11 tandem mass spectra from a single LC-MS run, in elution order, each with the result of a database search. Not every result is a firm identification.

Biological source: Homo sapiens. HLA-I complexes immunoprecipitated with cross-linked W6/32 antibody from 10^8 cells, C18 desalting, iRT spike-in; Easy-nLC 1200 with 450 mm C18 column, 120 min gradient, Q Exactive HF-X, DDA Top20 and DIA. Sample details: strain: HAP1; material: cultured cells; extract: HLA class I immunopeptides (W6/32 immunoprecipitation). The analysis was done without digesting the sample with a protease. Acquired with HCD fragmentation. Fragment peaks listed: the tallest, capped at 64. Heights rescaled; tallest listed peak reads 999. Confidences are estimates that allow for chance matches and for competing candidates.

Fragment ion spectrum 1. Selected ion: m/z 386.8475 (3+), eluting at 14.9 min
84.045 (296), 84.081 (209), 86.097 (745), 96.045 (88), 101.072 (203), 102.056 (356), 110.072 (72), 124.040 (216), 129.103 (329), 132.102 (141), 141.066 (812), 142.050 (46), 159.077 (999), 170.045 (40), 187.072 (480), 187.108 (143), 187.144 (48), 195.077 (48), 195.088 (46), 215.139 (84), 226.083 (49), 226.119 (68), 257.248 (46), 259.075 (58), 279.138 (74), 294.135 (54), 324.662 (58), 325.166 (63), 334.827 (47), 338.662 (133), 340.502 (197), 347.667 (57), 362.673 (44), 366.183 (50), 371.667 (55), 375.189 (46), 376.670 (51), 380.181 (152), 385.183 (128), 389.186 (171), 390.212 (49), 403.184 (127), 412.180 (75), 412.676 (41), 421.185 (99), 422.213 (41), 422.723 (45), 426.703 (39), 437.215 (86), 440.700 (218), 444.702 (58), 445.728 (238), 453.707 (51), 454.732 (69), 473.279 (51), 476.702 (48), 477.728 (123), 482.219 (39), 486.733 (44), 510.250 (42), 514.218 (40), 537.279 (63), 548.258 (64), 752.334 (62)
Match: GEENKGHQM[+15.9949]L - 0.99
Formula: C46H75N15O18S | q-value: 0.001 | Protein match: Calcium homeostasis endoplasmic reticulum protein (CHERP, Q8IWX8) | Observed mass: 1157.521 Da
Annotation:
y1 132.102
y2 279.138
y7(2+) 422.213
y8(2+) 486.733
b2 187.072
b7 752.334
b7(2+) 376.670
b8(2+) 440.700
b9(2+) 514.218
y2-CH4SO 215.139
y3-H2O 389.186
y5-CH4SO 537.279
y7-CH4SO(2+) 390.212
y8-CH4SO(2+) 454.732
y8-H2O(2+) 477.728
a2 159.077
imm(E-H2O) 84.045
imm(K-NH3) 84.081
imm(L/I) 86.097
imm(Q) 101.072
imm(E) 102.056
imm(H) 110.072

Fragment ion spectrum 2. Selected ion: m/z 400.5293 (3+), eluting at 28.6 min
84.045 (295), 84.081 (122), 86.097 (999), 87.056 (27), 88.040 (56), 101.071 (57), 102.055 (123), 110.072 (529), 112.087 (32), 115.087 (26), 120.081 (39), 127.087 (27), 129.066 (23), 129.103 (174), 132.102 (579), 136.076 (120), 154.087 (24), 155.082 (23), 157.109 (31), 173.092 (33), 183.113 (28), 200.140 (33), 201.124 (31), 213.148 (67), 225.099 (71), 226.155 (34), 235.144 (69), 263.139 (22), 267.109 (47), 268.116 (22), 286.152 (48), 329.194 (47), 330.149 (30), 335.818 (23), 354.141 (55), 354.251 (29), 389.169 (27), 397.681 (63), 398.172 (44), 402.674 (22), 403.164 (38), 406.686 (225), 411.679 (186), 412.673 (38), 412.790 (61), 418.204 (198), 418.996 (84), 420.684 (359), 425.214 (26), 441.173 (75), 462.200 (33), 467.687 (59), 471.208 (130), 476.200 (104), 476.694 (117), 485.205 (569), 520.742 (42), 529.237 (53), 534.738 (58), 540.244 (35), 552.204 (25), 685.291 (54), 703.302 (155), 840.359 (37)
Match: REDQSSHEVL - 0.99
Formula: C48H78N16O20 | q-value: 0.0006 | Protein match: Probable E3 ubiquitin-protein ligase HECTD4 (HECTD4, Q9Y4D8) | Observed mass: 1198.566 Da
Annotation:
y1 132.102
b2 286.152
b4 529.237
b6 703.302
b7 840.359
b7(2+) 420.684
b8(2+) 485.205
b9(2+) 534.738
b6-H2O 685.291
b7-H2O(2+) 411.679
b8-H2O(2+) 476.200
b8-NH3(2+) 476.694
int(SH) 225.099
int(HE) 267.109
int(SHE) 354.141
int(SSHE) 441.173
imm(E-H2O) 84.045
imm(L/I) 86.097
imm(D) 88.040
imm(Q) 101.071
imm(E) 102.055
imm(H) 110.072
imm(R-NH3) 112.087

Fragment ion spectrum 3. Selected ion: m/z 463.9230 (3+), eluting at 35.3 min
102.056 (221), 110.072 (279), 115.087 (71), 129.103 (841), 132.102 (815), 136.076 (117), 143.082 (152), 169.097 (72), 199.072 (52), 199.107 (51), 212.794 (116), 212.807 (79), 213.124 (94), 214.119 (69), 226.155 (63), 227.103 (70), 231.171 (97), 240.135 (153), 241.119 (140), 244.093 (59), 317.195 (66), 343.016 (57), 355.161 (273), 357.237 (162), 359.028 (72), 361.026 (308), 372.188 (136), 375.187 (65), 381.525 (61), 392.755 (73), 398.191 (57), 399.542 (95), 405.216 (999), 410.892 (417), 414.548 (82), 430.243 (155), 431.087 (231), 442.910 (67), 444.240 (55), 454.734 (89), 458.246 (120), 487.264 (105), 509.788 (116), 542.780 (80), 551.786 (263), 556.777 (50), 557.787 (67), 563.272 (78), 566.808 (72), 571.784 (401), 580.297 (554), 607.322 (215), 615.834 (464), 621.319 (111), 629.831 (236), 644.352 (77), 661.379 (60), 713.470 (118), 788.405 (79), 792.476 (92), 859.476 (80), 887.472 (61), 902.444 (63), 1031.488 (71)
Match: KENPEKRYNVL - 0.99
Formula: C61H100N18O19 | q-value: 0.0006 | Protein match: Heterogeneous nuclear ribonucleoprotein U-like protein 2 (HNRNPUL2, Q1KMD3) | Observed mass: 1388.747 Da
Annotation:
y1 132.102
y2 231.171
y6 792.476
y8(2+) 509.788
y9(2+) 566.808
b3 372.188
b9(2+) 580.297
b10(2+) 629.831
b2-H2O 240.135
b2-NH3 241.119
b3-NH3 355.161
b9-NH3(2+) 571.784
b10-NH3(2+) 621.319
p-NH3(3+) 458.246
int(PEKRYN) 788.405
imm(E) 102.056
imm(Y) 136.076

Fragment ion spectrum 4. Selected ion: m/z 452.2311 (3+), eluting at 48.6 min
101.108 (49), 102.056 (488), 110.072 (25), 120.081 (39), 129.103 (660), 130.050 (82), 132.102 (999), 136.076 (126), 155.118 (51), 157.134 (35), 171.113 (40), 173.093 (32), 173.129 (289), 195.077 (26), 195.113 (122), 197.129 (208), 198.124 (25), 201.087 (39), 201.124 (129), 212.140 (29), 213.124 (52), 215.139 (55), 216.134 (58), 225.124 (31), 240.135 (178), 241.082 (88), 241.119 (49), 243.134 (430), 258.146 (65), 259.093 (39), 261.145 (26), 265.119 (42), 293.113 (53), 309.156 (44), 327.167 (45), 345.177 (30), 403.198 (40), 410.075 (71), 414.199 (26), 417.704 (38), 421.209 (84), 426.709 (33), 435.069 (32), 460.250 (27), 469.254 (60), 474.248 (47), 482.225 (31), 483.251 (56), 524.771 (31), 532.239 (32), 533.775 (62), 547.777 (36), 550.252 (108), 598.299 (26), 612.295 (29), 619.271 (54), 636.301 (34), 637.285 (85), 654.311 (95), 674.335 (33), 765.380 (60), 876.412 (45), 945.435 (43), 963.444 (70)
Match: KEYESKSLEEL - 0.99
Formula: C59H95N13O23 | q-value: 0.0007 | Protein match: Nuclear pore complex protein Nup98-Nup96 (NUP98, P52948) | Observed mass: 1353.671 Da
Annotation:
y1 132.102
y2 261.145
b2 258.146
b3 421.209
b4 550.252
b5 637.285
b6 765.380
b7(2+) 426.709
b8(2+) 483.251
b9(2+) 547.777
b10(2+) 612.295
y2-H2O 243.134
b2-H2O 240.135
b2-NH3 241.119
b3-H2O 403.198
b4-H2O 532.239
b5-H2O 619.271
b7-H2O(2+) 417.704
b8-H2O(2+) 474.248
a1 101.108
int(SL-CO) 173.129
int(SK-H2O) 198.124
int(SL) 201.124
int(SK) 216.134
int(EE-H2O) 241.082
int(EE) 259.093
int(EY-CO) 265.119
int(EY) 293.113
int(ESK-H2O) 327.167
int(ESK) 345.177
imm(E) 102.056
imm(Y) 136.076

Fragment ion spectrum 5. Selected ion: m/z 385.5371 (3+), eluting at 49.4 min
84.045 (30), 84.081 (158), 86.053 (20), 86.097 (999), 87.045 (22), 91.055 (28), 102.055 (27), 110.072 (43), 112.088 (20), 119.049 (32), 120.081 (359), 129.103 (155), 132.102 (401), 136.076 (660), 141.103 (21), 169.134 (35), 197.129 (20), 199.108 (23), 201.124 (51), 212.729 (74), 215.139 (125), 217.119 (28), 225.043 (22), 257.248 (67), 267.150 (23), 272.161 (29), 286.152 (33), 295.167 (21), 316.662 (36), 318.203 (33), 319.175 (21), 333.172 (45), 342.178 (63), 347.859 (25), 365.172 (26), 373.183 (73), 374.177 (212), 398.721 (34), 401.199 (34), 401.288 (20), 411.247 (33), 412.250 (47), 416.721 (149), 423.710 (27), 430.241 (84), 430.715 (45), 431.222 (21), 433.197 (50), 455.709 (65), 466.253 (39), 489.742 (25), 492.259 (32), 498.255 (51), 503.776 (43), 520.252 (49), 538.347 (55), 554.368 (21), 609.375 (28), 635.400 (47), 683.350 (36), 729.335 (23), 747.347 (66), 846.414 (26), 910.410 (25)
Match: REKM[+15.9949]ADIYL - 0.98
Formula: C50H83N13O16S | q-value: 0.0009 | Protein match: Tetratricopeptide repeat protein 21B (TTC21B, Q7Z4L5) | Observed mass: 1153.589 Da
Annotation:
y1 132.102
y2 295.167
b2 286.152
b5(2+) 316.662
b6 747.347
b6(2+) 374.177
b7(2+) 430.715
b6-CH4SO 683.350
b6-H2O 729.335
b6-H2O(2+) 365.172
imm(E-H2O) 84.045
imm(K-NH3) 84.081
imm(L/I) 86.097
imm(E) 102.055
imm(R-NH3) 112.088
imm(Y) 136.076

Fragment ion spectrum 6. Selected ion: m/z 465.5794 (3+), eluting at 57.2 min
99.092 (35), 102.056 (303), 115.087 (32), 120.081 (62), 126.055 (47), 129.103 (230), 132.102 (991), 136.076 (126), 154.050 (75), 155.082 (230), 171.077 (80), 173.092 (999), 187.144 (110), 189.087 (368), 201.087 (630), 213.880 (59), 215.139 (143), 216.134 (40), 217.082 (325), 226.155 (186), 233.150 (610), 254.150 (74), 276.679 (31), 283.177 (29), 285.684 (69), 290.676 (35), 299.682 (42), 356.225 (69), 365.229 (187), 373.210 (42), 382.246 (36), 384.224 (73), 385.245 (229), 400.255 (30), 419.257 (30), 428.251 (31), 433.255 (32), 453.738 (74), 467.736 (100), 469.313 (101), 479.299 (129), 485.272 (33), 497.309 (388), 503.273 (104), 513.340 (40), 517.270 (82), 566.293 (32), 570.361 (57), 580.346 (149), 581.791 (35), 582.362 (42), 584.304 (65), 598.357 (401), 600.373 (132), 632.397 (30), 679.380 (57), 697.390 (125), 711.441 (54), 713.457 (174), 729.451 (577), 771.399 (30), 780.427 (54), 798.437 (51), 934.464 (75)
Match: KEIRDEYVETL - 0.99
Formula: C61H99N15O22 | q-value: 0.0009 | Protein match: Vacuolar protein sorting-associated protein 52 homolog (VPS52, Q8N1B4) | Observed mass: 1393.716 Da
Annotation:
y1 132.102
y2 233.150
b6 771.399
b7 934.464
b7(2+) 467.736
b8(2+) 517.270
b9(2+) 581.791
y2-H2O 215.139
imm(E) 102.056
imm(Y) 136.076

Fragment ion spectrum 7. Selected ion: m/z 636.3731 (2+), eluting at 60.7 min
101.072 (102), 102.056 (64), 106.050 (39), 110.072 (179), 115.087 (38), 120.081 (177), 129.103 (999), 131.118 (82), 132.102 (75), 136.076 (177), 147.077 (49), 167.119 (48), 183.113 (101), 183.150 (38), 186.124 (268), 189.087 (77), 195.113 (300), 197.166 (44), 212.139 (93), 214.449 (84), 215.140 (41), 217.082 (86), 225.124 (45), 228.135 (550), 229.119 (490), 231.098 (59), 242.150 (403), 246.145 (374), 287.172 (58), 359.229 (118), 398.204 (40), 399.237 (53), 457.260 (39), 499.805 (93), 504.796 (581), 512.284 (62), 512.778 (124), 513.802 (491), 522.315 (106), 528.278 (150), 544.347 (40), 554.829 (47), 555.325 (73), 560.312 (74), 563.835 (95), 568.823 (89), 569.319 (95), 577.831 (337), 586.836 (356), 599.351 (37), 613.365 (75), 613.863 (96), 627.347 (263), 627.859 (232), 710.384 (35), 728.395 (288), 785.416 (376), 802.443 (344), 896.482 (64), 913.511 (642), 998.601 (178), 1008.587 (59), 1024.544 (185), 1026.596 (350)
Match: RLEEVTGKLQV - 0.99
Formula: C55H98N16O18 | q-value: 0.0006 | Protein match: Pre-mRNA-processing factor 6 (PRPF6, O94906) | Observed mass: 1270.732 Da
Annotation:
y2 246.145
y3 359.229
y5 544.347
b3 399.237
b4 528.278
b5 627.347
b6 728.395
b7 785.416
b8 913.511
b8(2+) 457.260
b9 1026.596
b9(2+) 513.802
b10(2+) 577.831
y2-H2O 228.135
y2-NH3 229.119
b6-H2O 710.384
b8-NH3 896.482
b9-H2O 1008.587
b9-H2O(2+) 504.796
b10-H2O(2+) 568.823
b10-NH3(2+) 569.319
a5 599.351
a9 998.601
p-NH3(2+) 627.859
int(GK) 186.124
int(LQ) 242.150
int(TGK) 287.172
imm(Q) 101.072
imm(E) 102.056

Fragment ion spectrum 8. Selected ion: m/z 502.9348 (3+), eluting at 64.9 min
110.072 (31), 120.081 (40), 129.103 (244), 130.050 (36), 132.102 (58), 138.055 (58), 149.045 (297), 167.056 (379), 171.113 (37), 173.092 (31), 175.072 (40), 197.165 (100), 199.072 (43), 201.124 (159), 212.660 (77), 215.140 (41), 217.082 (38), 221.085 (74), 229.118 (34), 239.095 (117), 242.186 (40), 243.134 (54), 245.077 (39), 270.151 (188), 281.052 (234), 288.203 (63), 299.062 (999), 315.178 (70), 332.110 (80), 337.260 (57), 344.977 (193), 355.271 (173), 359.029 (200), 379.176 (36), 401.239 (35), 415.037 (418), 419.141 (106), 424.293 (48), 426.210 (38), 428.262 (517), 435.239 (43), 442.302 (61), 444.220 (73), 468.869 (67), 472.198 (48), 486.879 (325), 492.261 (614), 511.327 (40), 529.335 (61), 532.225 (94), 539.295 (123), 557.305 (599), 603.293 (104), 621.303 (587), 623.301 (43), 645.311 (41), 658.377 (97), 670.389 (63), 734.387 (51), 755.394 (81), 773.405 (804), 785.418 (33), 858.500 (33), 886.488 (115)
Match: KLLSSEDIEGM[+15.9949]RL - 0.99
Formula: C63H111N17O23S | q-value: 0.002 | Protein match: Methionine aminopeptidase 1 (METAP1, P53582) | Observed mass: 1505.783 Da
Annotation:
y1 132.102
y2 288.203
y3 435.239
y4 492.261
y5 621.303
y6 734.387
b2 242.186
b3 355.271
b4 442.302
b5 529.335
b6 658.377
b7 773.405
b8 886.488
y4-CH4SO 428.262
y5-CH4SO 557.305
y5-H2O 603.293
y6-CH4SO 670.389
y7-CH4SO 785.418
b3-H2O 337.260
b4-H2O 424.293
b5-H2O 511.327
b7-H2O 755.394
a8 858.500
int(SED) 332.110
int(LLSS) 401.239
int(SSED) 419.141

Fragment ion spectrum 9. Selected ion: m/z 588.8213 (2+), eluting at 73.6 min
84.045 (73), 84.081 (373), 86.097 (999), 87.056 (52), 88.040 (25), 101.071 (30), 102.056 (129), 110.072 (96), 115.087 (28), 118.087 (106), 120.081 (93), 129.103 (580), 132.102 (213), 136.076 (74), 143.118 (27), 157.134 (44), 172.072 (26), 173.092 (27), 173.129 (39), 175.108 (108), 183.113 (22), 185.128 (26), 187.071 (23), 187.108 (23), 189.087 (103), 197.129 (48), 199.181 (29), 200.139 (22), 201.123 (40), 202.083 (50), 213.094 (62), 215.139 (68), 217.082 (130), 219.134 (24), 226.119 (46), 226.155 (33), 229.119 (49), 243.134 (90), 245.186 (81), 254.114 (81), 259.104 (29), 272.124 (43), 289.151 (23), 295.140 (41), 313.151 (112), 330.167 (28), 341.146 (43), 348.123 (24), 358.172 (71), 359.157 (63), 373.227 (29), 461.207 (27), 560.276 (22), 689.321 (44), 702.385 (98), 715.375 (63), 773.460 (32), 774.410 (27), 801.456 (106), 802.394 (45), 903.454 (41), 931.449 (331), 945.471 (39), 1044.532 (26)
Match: KIMSELVSNGV - 0.60; or KLMSELVSNGV - 0.40
These differ only by I and L, which have the same mass.
Observed mass: 1175.628 Da
Annotation, assuming the first:
y1 118.087
y2 175.108
y3 289.151
b3 373.227
b6 702.385
b7 801.456
y3-NH3 272.124
y4-H2O 358.172
y4-NH3 359.157
a7 773.460
int(SNG) 259.104
int(SEL) 330.167
int(MSE) 348.123
int(IMSE) 461.207
imm(E-H2O) 84.045
imm(K-NH3) 84.081
imm(L/I) 86.097
imm(N) 87.056
imm(E) 102.056

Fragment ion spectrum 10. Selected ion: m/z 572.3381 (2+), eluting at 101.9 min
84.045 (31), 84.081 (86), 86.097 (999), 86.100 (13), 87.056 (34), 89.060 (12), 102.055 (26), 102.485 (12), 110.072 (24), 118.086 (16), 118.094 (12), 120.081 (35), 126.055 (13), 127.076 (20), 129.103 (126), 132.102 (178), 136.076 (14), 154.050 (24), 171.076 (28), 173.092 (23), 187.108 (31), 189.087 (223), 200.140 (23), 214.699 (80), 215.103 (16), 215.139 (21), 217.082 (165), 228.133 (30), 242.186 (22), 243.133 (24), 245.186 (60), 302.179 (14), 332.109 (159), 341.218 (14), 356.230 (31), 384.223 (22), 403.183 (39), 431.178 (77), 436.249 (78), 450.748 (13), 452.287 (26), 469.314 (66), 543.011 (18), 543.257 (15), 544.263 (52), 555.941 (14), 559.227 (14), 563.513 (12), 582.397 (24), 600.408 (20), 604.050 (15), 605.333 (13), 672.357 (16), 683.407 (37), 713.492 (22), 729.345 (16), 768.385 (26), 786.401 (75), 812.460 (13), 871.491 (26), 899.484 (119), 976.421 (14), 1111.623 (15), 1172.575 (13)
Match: SEDVIKNLIL - 0.99
Formula: C51H90N12O17 | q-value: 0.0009 | Protein match: Clathrin heavy chain 1 (CLTC, Q00610) | Observed mass: 1142.662 Da
Annotation:
y1 132.102
y2 245.186
y5 600.408
y6 713.492
b2 217.082
b3 332.109
b4 431.178
b5 544.263
b6 672.357
b7 786.401
b8 899.484
b7-H2O 768.385
a2 189.087
a4 403.183
a8 871.491
int(DV-CO) 187.108
int(NL-CO) 200.140
int(DV) 215.103
int(NL) 228.133
int(IK) 242.186
int(NLI) 341.218
int(IKN) 356.230
int(IKNL) 469.314
imm(E-H2O) 84.045
imm(K-NH3) 84.081
imm(L/I) 86.097
imm(N) 87.056
imm(E) 102.055

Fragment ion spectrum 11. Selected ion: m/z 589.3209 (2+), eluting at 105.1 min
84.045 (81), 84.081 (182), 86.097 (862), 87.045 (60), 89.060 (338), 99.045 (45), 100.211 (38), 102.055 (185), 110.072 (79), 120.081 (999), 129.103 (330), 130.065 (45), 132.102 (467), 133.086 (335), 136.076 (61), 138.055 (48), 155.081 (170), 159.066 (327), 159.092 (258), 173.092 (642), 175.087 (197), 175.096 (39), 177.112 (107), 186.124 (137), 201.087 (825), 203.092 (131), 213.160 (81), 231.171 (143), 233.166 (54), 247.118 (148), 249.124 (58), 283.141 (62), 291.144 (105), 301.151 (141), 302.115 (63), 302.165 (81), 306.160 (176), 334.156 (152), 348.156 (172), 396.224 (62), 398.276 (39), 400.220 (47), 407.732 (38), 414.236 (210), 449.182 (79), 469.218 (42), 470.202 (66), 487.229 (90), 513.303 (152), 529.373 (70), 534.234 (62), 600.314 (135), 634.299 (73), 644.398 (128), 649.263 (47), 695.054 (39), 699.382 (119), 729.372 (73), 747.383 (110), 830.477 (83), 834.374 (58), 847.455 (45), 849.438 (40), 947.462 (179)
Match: AEFWDGKIVL - 0.99
Formula: C57H84N12O15 | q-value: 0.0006 | Protein match: N-acetyltransferase ESCO2 (ESCO2, Q56NI9) | Observed mass: 1176.627 Da
Annotation:
y1 132.102
y2 231.171
y5 529.373
y6 644.398
y7 830.477
b2 201.087
b3 348.156
b4 534.234
b5 649.263
b7 834.374
b8 947.462
y2-H2O 213.160
a2 173.092
int(GK) 186.124
int(DGK) 301.151
int(WD) 302.115
int(FW-CO) 306.160
int(FW) 334.156
int(GKIV) 398.276
int(DGKI) 414.236
int(FWD) 449.182
int(WDGK) 487.229
imm(E-H2O) 84.045
imm(K-NH3) 84.081
imm(L/I) 86.097
imm(E) 102.055
imm(F) 120.081
imm(W) 159.092